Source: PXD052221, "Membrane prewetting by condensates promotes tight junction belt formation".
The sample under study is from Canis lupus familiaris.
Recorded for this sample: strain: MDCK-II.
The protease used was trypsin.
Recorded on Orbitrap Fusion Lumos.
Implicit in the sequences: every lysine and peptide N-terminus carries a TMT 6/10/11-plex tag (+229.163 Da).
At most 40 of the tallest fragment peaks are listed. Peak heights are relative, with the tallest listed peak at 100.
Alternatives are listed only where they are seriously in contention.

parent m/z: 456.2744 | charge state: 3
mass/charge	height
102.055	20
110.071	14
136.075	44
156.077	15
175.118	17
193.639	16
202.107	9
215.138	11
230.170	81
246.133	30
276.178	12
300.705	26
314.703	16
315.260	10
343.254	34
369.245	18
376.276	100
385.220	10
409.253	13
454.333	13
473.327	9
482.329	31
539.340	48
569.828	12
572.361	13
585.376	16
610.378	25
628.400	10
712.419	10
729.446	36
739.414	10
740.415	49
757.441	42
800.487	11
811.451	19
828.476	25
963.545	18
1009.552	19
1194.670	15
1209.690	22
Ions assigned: {"102.055": "E immonium", "136.075": "Y immonium", "193.639": "b1++", "230.170": "intact tag", "314.703": "b3++", "376.276": "y1", "482.329": "b2-NH3", "539.340": "y2", "610.378": "y3", "628.400": "b3", "729.446": "a4", "739.414": "y4", "740.415": "b4-NH3", "757.441": "b4", "800.487": "a5", "811.451": "b5-NH3", "828.476": "b5", "963.545": "y6-H2O"}
Call: RIEEAYK [0.98]
Molecular formula: C56[13C]8H105N13[15N]2O17; Calculated mass: 1365.8022 Da; Bonds covered: 5 of 6; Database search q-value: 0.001; Precursor neutral mass: 1365.801 Da